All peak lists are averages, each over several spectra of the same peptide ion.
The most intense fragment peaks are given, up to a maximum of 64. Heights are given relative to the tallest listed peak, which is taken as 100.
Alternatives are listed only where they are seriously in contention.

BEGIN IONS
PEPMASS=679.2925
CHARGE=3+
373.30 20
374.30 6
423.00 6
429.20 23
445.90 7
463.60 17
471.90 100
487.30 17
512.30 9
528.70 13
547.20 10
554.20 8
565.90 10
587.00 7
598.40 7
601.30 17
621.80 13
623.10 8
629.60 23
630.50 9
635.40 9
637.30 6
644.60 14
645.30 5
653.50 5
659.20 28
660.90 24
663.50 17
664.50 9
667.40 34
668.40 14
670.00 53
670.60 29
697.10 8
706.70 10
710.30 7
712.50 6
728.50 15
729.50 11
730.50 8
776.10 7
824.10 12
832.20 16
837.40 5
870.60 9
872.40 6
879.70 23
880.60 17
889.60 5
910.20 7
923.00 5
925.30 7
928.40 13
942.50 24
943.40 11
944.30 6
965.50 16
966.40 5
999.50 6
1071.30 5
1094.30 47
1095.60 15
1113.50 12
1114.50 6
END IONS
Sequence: DYYGHSIEEPDENNPTR
Certainty: confident, 99%
Modifications: none
Molecular formula: C86H122N24O34
Theoretical neutral mass: 2034.8555 Da
Explained intensity: 30%
Cleavages seen: 5 of 16
Taxon: Schizosaccharomyces pombe
Residues whose order the peaks leave open: D1-Y2, Y3-E8, P10-N13, P15-R17
Peak identities: y3 (373.30) | y3 iso1 (374.30) | y8 2+ (471.90) | y4 (487.30) | y15-H2O 2+ (870.60) | y15 2+ (879.70) | y8 (942.50) | y8 iso1 (943.40) | b8 (965.50) | b8 iso1 (966.40) | b9 (1094.30)

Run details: organism=Schizosaccharomyces pombe. How were the ions fragmented? By CID. Fragment tolerance: 0.5 m/z.